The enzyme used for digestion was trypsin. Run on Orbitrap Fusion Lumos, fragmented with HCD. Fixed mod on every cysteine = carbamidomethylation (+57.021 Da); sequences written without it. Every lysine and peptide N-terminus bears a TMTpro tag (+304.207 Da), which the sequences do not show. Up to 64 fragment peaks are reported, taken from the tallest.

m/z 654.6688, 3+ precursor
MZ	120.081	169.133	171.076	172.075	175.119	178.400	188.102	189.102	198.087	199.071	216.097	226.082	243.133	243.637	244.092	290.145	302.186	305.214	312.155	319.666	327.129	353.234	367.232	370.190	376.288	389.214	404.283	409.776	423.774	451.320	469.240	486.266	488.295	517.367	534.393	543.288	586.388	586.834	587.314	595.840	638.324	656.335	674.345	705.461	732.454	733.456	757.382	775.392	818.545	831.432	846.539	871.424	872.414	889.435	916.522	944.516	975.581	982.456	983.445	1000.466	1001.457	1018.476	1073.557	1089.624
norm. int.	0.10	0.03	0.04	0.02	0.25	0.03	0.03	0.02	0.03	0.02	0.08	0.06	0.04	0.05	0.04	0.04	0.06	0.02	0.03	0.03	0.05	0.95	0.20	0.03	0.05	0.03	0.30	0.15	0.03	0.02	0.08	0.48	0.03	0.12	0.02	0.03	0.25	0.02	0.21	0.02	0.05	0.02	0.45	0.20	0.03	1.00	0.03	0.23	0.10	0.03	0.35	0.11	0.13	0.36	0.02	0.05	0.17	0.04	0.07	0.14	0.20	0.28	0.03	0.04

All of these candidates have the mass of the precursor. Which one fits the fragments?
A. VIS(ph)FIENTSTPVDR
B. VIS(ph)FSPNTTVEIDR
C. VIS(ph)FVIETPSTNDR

Final answer: A, VIS(ph)FIENTSTPVDR. Count the b and y ions that match: 15 for A, 5 for B and 5 for C.

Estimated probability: 99%
Fragment assignments:
ion	m/z
y(1)	175.119
y(2)	290.145
y(3)	389.214
y(4)	486.266
y(4) 2+	243.637
y(5)	587.314
y(6)	674.345
y(7)	775.392
y(8)	889.435
y(9)	1018.476
b(1)	404.283
b(2)	517.367
b(4)	831.432
b(5)	944.516
b(6)	1073.557
y(4)-NH3	469.240
y(6)-H2O	656.335
y(7)-H2O	757.382
y(8)-H2O	871.424
y(8)-NH3	872.414
y(9)-H2O	1000.466
y(9)-NH3	1001.457
b(3)-H3PO4	586.388
b(4)-H3PO4	733.456
b(5)-H3PO4	846.539
b(6)-H3PO4	975.581
b(7)-H3PO4	1089.624
a(1)	376.288
a(5)	916.522
int NT-CO	188.102
int NT-H2O	198.087
int NT	216.097
int EN-H2O	226.082
int IE	243.133
int EN	244.092
int PVD	312.155
imm. F	120.081
tag ion	305.214